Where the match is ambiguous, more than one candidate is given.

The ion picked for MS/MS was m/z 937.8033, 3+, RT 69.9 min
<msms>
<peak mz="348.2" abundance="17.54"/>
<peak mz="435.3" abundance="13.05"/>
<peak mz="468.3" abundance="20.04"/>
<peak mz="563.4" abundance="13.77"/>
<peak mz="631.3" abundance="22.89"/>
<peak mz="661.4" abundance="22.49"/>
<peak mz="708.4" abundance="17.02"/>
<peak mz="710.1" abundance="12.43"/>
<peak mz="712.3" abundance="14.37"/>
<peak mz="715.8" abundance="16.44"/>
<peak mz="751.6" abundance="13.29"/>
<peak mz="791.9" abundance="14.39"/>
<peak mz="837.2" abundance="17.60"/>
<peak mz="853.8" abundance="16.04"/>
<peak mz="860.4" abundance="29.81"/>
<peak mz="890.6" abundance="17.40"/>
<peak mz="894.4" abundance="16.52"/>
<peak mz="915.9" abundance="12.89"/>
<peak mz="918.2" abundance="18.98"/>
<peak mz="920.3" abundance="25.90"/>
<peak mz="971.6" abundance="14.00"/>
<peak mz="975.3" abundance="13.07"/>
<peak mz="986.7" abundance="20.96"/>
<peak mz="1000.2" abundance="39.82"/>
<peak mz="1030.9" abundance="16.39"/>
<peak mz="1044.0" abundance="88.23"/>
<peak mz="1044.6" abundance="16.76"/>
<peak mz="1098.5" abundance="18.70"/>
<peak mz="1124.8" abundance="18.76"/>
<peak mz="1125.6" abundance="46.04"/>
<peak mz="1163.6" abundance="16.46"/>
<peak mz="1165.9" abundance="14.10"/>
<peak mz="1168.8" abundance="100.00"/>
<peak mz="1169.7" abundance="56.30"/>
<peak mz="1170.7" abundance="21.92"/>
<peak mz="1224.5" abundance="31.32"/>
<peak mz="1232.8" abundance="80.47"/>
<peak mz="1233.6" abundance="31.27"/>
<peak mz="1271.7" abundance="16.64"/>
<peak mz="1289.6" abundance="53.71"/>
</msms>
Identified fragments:
  661.4 y(6)
  837.2 y(15) 2+
  1000.2 y(19) 2+
  1044.0 y(20) 2+
  1168.8 y(22) 2+
  1232.8 y(23) 2+
  1289.6 y(24) 2+
  348.2 b(3)
  563.4 b(5)
  708.4 b(6)-H2O
  971.6 y(18) 2+ or y(9)-NH3
Best hit: SFLQSYSGGVLMISHDTDLVEATVNK
Posterior probability: 90%
Elemental formula: C123H195N31O42S
Calculated monoisotopic mass: 2810.3797 Da
Explained intensity: 44%
Bond coverage: 8 of 25
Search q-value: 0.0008
Observed mass: 2810.388 Da
Stretches of unproven order: S1-F2, G8-L11, M12-V20, E21-K26

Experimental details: Sample from Cutibacterium granulosum DSM 20700. Digestion was done with trypsin. Spectra were recorded on Orbitrap Fusion Lumos using CID fragmentation. MS2 resolution: low (0.5 m/z tolerance).